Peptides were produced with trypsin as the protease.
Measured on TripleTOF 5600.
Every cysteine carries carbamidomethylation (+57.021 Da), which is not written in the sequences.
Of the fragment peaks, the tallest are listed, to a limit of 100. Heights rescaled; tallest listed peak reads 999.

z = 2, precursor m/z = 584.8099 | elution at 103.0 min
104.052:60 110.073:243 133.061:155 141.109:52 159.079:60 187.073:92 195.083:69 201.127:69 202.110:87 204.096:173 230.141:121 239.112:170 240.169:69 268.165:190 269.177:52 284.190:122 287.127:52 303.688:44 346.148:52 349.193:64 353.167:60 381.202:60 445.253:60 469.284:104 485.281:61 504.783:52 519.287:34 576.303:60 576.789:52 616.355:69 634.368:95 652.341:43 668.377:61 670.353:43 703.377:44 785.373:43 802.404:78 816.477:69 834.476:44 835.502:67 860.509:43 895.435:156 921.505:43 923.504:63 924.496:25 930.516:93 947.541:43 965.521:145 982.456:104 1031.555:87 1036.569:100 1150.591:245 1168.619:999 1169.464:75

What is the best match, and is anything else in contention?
{"HTKPGILSMAN": 0.99}

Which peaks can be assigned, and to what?
y1 (133.061), y2 (204.096), y8 (802.404), y9 (930.516), y10 (1031.555), b2 (239.112), b6 (634.368), b8 (834.476), b9 (965.521), b10 (1036.569), y2-NH3 (187.073), y8-NH3 (785.373), b3-H2O (349.193), b6-H2O (616.355), b8-H2O (816.477), precursor-NH3 2+ (576.303), precursor (1168.619), internal PGI (268.165), M immonium (104.052), H immonium (110.073)